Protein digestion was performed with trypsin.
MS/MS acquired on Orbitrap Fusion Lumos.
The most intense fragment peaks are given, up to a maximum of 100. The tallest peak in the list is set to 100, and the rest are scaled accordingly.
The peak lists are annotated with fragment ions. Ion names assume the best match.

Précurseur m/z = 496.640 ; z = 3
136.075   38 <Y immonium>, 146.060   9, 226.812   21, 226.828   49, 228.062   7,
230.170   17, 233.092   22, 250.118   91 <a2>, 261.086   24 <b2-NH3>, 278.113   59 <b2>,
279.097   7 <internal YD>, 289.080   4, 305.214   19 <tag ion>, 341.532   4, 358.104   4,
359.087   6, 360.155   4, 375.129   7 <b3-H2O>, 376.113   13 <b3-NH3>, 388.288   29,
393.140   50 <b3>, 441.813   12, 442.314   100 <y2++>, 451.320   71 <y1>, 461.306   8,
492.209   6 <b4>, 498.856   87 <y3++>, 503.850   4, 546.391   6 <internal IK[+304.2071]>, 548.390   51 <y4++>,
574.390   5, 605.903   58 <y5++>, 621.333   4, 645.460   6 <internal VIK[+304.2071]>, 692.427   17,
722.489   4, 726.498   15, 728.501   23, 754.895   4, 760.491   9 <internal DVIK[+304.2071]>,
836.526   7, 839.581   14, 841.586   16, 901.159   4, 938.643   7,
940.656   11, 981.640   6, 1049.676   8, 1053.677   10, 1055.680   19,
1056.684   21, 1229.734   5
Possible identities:
1. NYDVIK[+304.2071]K[+304.2071] (confident)
Modifications: a TMTpro tag on K6 and a TMTpro tag on K7; Formula: C56[13C]14H116N12[15N]4O18; Monoisotopic mass: 1486.9005 Da; Share of listed intensity explained: 64%; Bond coverage: 5 of 6; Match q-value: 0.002; Measured neutral mass: 1486.898 Da